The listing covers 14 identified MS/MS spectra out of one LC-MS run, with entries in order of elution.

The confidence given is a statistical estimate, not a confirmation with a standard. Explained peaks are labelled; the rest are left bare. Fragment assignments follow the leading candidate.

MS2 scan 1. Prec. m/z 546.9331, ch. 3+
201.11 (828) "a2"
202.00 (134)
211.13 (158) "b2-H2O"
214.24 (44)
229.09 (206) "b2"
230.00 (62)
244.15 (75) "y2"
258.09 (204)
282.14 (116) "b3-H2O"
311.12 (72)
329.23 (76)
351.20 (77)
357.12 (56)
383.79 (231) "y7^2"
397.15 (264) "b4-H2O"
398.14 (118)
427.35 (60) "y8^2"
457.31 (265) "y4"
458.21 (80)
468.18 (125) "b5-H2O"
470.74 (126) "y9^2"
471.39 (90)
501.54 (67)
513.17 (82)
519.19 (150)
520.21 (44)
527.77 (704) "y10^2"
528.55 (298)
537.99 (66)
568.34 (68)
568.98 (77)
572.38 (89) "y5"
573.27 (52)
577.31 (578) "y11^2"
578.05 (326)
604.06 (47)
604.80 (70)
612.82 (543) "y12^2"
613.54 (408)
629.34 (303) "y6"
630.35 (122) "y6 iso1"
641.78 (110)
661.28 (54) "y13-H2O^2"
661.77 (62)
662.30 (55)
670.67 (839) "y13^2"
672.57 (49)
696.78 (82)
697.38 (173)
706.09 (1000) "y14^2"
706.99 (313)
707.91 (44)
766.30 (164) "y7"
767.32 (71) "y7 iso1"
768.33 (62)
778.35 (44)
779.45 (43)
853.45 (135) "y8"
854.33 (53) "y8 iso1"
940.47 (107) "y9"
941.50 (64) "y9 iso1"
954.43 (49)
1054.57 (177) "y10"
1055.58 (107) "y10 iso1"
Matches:
#1 EVADAVNSSHGN[Deamidated]GRPK [probable]
Chemical formula: C66H107N23O26; Mass error: +1.0 ppm; Explained intensity: 66%

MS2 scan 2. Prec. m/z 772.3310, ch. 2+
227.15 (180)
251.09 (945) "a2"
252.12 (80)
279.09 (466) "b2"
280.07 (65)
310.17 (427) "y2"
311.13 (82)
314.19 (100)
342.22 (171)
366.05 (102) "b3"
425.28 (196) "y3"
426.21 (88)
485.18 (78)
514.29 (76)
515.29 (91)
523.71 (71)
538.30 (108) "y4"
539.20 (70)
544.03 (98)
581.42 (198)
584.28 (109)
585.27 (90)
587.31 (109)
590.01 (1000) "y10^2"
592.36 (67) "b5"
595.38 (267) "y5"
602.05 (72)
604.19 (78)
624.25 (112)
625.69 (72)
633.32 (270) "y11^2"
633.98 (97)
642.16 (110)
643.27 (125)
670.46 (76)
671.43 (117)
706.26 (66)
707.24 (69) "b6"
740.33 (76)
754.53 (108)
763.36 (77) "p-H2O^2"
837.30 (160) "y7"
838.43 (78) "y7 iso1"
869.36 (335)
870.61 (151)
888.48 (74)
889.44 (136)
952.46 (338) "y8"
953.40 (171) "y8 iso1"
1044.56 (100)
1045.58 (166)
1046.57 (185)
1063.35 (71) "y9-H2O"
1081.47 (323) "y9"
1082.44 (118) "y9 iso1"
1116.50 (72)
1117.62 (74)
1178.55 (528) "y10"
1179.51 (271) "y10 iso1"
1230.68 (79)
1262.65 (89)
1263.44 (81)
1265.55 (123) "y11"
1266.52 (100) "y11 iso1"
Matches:
#1 DYSPEDNQGLDYK [confident]
Chemical formula: C66H94N16O27; Mass error: +0.0 ppm; Explained intensity: 59%; Termini: one end was not made by the enzyme

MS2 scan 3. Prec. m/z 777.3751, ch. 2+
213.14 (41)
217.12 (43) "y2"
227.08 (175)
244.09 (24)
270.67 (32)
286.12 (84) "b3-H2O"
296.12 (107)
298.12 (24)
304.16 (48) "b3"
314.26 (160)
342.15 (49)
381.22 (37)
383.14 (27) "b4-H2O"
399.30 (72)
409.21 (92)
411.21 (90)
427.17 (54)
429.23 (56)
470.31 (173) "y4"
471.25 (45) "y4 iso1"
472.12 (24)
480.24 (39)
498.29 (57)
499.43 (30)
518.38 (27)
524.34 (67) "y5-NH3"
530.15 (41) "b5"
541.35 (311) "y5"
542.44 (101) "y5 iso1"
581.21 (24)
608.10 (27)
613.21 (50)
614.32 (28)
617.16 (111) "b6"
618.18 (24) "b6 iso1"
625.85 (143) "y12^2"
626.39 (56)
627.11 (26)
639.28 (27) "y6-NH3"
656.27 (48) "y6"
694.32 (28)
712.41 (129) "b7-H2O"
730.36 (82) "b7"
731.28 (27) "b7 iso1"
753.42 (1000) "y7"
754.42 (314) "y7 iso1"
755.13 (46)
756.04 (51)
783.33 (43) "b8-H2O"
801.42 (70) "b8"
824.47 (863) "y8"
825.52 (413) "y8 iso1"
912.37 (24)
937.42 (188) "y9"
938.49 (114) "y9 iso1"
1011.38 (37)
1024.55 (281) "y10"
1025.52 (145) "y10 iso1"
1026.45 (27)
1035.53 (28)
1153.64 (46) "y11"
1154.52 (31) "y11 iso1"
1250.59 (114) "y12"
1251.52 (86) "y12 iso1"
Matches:
#1 STDPESIAPDAPRPT [confident]
Chemical formula: C65H104N18O26; Mass error: -0.8 ppm; Explained intensity: 76%; Termini: one end was not made by the enzyme

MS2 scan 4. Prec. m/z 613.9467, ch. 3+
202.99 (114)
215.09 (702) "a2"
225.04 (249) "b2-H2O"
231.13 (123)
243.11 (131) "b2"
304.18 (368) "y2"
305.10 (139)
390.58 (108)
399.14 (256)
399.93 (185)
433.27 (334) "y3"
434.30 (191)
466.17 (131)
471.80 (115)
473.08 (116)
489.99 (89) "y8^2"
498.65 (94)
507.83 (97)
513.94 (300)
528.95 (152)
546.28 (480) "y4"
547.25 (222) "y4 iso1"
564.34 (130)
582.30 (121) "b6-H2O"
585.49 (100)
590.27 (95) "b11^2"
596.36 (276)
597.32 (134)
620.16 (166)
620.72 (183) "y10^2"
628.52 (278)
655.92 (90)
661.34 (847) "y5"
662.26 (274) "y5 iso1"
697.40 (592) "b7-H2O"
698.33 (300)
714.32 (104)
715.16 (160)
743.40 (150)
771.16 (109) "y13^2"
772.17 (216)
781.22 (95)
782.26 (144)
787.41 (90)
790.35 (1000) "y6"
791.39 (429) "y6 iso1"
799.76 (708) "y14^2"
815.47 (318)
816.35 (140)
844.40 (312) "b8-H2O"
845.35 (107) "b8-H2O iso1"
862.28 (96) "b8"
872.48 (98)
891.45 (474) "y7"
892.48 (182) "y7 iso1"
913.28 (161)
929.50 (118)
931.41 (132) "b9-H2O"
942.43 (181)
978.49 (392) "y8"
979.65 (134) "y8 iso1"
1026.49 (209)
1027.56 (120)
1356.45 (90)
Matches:
#1 ELGGKDDFSTEDLEER [confident]
Chemical formula: C76H118N20O33; Mass error: +0.7 ppm; Explained intensity: 59%; Termini: one end was not made by the enzyme

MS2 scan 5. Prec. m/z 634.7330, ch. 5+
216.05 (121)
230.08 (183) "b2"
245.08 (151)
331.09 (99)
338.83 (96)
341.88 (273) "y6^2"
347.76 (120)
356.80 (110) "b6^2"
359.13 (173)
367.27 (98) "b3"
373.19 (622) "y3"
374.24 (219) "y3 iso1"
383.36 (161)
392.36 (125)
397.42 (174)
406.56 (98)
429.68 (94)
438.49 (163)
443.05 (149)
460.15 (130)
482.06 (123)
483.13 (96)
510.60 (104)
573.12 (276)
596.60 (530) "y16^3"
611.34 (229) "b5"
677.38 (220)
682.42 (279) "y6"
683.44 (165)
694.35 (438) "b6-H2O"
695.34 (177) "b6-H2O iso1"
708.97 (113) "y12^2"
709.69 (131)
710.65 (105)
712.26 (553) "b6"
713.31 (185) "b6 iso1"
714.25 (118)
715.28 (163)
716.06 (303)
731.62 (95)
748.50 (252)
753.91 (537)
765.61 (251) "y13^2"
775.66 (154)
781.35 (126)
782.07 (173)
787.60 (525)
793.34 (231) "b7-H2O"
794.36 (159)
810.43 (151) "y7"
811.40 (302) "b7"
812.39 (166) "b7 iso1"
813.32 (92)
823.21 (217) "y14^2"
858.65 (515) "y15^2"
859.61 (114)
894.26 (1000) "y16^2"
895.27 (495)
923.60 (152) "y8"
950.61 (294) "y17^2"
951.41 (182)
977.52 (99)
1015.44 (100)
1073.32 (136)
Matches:
#1 TQHDETVTNDEIAADLKEHVIKPVIPEK [confident]
Chemical formula: C138H225N37O48; Mass error: -0.5 ppm; Explained intensity: 51%; Termini: one end was not made by the enzyme

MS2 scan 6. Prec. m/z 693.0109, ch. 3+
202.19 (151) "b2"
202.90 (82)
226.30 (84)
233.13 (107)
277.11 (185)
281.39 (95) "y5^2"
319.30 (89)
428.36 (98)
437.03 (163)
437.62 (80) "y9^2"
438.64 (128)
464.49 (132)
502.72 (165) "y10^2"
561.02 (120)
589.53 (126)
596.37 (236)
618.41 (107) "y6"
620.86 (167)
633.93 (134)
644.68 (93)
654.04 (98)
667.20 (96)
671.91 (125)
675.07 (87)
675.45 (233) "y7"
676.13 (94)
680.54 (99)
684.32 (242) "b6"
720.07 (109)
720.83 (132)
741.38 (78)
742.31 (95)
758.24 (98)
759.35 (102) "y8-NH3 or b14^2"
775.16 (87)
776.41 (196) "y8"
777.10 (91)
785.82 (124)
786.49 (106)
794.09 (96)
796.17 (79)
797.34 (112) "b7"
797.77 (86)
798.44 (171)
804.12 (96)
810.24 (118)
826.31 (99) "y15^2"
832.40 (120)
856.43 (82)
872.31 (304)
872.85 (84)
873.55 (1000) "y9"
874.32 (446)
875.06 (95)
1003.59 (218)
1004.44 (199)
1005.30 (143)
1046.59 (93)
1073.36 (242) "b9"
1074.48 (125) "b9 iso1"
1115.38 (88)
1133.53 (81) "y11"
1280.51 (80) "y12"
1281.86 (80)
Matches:
#1 NSPKEQIFEMPTGGAAIMR [confident]
Chemical formula: C89H145N25O28S2; Mass error: -1.1 ppm; Explained intensity: 34%; Termini: one end was not made by the enzyme

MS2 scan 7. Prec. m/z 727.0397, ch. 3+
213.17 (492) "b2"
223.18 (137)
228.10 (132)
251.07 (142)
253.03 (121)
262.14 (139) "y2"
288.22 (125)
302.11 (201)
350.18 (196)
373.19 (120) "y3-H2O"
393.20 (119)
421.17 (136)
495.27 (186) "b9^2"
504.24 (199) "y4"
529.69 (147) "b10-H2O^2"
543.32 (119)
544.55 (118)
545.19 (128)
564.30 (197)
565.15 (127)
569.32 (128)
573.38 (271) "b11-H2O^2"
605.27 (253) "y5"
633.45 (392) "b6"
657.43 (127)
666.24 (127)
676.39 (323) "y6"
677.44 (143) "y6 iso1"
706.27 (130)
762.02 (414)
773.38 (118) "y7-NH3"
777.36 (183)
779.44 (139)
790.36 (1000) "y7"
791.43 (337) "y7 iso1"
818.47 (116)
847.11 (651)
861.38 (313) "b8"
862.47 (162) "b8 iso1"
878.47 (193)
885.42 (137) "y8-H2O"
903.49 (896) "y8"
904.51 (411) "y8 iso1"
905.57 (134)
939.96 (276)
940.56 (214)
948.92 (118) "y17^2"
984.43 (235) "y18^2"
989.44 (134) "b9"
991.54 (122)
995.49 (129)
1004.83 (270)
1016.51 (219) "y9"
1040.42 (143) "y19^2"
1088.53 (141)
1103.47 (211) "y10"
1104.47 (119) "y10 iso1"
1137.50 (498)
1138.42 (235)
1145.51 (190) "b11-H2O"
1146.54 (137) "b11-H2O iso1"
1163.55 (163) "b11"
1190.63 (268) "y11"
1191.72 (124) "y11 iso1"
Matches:
#1 VLAPHDPMQSSLLNATLEDK [confident]
Chemical formula: C94H155N25O32S; Mass error: -0.8 ppm; Explained intensity: 57%; Termini: one end was not made by the enzyme

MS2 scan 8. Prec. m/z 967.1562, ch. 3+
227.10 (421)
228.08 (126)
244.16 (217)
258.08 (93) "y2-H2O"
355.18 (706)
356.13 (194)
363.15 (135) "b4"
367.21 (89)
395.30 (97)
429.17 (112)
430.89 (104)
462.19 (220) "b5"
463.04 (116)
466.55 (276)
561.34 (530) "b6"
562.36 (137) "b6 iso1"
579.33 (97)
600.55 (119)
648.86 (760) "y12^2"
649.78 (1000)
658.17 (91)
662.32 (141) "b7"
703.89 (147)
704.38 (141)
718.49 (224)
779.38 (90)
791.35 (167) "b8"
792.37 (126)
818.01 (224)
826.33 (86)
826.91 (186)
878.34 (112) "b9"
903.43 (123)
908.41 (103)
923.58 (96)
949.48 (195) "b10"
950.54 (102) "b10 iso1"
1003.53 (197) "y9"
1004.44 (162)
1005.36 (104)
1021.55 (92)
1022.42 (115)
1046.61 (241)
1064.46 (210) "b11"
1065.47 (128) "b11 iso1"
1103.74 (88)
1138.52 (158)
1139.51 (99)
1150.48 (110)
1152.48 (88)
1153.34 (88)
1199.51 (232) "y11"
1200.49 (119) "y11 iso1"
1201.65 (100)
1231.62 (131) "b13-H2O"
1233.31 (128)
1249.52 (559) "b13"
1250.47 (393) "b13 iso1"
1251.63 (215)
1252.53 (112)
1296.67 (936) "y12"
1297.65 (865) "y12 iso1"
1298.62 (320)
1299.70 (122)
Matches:
#1 PPPAVVTESADGQPEQPPVTAIAEELEK [probable]
Chemical formula: C127H203N31O46; Mass error: -1.1 ppm; Explained intensity: 45%; Termini: one end was not made by the enzyme

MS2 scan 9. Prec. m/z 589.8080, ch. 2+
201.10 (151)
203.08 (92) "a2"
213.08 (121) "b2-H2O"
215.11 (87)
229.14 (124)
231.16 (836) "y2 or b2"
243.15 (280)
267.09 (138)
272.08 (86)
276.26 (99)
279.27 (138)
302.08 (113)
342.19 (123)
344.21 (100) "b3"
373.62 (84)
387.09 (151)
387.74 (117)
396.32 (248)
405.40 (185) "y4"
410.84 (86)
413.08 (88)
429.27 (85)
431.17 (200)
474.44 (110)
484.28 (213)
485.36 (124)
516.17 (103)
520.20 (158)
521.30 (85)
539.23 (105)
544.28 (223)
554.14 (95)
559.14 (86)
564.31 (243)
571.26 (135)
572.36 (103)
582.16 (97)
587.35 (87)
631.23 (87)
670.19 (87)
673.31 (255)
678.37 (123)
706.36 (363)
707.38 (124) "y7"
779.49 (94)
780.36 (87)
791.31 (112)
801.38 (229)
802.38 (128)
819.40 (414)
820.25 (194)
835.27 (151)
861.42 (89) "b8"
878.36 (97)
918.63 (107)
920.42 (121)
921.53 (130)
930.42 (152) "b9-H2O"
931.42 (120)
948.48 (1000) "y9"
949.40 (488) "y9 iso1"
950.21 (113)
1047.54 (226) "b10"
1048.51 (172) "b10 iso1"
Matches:
#1 VMIQSTNSSVL [confident]
Chemical formula: C49H87N13O18S; Mass error: +0.1 ppm; Explained intensity: 33%; Termini: one end was not made by the enzyme

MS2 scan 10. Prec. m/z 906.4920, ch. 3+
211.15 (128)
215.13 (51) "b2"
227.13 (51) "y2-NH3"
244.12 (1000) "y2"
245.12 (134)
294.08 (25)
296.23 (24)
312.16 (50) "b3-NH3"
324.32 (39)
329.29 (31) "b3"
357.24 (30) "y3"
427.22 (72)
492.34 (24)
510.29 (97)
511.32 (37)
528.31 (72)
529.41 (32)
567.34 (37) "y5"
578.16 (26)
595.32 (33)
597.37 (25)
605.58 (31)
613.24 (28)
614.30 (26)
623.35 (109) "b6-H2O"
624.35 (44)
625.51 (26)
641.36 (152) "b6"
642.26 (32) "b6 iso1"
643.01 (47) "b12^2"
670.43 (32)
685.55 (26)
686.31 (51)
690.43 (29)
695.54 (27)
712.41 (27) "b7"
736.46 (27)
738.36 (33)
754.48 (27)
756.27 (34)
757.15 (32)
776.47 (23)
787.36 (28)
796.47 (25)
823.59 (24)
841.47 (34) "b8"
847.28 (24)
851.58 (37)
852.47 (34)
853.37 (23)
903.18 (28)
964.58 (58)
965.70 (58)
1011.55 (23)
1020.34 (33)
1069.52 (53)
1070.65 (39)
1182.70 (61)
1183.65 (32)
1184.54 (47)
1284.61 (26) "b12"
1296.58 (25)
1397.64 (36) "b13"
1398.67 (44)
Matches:
#1 TLNPSQAEKEEGIIPLTDTLPIIPQ [confident]
Chemical formula: C121H201N29O41; Mass error: +0.3 ppm; Explained intensity: 47%; Termini: one end was not made by the enzyme

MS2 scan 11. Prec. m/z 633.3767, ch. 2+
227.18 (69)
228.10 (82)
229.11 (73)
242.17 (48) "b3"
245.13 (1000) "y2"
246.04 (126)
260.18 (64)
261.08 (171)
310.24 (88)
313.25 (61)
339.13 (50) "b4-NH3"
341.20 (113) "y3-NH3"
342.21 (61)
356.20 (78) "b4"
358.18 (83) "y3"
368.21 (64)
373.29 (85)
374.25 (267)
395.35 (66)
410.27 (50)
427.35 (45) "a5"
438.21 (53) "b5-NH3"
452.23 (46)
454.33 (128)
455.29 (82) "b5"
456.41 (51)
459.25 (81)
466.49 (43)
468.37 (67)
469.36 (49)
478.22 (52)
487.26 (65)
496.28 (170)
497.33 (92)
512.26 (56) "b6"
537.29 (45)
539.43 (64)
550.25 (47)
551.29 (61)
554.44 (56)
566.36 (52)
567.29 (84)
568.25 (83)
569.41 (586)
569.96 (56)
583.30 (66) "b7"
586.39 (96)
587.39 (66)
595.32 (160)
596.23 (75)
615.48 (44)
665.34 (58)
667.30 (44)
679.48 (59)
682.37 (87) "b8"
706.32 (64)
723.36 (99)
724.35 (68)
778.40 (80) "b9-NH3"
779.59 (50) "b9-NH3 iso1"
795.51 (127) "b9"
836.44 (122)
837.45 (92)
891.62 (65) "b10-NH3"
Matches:
#1 GALNVGAVLILPE [confident]
Chemical formula: C58H100N14O17; Mass error: -0.2 ppm; Explained intensity: 32%; Termini: one end was not made by the enzyme

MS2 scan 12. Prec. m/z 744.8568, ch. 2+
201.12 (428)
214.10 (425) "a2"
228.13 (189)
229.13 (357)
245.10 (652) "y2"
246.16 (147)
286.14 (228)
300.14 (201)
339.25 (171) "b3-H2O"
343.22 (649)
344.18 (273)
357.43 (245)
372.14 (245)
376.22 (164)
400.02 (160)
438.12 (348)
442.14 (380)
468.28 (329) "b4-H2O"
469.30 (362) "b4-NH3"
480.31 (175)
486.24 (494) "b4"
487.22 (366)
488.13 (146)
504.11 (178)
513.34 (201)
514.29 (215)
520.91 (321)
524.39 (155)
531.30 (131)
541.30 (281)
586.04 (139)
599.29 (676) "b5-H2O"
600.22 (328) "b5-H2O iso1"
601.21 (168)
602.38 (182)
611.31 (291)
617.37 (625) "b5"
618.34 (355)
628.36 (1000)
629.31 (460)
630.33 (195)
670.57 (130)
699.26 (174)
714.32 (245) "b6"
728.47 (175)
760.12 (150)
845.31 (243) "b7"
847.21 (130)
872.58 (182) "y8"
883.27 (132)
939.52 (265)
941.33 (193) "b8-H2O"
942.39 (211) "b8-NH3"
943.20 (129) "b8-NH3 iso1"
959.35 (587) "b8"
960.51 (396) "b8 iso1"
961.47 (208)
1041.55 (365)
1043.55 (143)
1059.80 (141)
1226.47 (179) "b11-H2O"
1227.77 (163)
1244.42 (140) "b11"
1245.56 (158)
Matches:
#1 QIDEMPMNVADLI [confident]
Chemical formula: C63H105N15O22S2; Mass error: -0.6 ppm; Explained intensity: 37%; Termini: one end was not made by the enzyme

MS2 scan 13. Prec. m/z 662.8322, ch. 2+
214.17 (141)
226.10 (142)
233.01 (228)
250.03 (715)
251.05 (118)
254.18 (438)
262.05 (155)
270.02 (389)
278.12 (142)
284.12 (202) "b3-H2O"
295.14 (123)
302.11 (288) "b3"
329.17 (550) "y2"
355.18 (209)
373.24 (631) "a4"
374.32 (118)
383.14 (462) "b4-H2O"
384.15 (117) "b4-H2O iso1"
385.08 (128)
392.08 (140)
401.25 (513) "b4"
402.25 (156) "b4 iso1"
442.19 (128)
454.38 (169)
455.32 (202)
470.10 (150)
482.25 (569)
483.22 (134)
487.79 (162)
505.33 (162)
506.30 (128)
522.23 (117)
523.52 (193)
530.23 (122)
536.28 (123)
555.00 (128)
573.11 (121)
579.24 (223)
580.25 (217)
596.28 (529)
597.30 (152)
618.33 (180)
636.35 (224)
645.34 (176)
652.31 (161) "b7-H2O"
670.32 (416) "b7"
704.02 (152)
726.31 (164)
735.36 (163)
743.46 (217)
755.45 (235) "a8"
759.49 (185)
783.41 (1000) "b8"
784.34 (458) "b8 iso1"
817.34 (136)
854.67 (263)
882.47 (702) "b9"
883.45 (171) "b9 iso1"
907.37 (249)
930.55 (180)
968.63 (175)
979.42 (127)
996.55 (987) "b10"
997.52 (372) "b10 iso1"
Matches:
#1 FPGVPGDLVNYF [confident]
Chemical formula: C65H89N13O17; Mass error: -0.1 ppm; Explained intensity: 44%; Termini: one end was not made by the enzyme

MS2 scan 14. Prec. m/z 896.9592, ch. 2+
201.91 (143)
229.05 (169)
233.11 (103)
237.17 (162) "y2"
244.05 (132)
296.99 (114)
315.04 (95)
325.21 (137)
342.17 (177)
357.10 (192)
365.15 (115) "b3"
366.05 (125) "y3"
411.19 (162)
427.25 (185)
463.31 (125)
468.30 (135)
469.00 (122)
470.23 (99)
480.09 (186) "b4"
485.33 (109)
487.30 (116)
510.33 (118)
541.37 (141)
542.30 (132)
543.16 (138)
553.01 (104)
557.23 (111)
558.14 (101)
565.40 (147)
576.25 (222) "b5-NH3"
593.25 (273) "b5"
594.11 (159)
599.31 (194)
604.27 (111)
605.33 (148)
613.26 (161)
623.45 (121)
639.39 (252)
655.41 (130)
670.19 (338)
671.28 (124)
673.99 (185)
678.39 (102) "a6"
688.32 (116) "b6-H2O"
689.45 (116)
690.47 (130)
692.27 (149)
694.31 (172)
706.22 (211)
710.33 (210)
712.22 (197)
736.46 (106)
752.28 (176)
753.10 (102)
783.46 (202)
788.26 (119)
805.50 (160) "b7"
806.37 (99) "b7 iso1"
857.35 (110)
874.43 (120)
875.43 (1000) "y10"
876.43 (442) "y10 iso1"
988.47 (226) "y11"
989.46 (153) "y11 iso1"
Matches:
#1 NSYDLIVLPGGLGGAEAF [confident]
Chemical formula: C82H125N19O26; Mass error: -0.3 ppm; Explained intensity: 32%; Termini: one end was not made by the enzyme

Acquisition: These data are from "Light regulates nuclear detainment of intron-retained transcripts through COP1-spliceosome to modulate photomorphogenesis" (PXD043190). The origin of the sample is Arabidopsis thaliana. Recorded for this sample: genotype: DCS6 overexpression (YFP tag); treatment: immunoprecipitation bait DCS6 (YFP tag). Digestion enzyme: trypsin. Measured on Orbitrap Fusion (HCD). Fragments were measured at unit resolution, so match them within 0.5 m/z.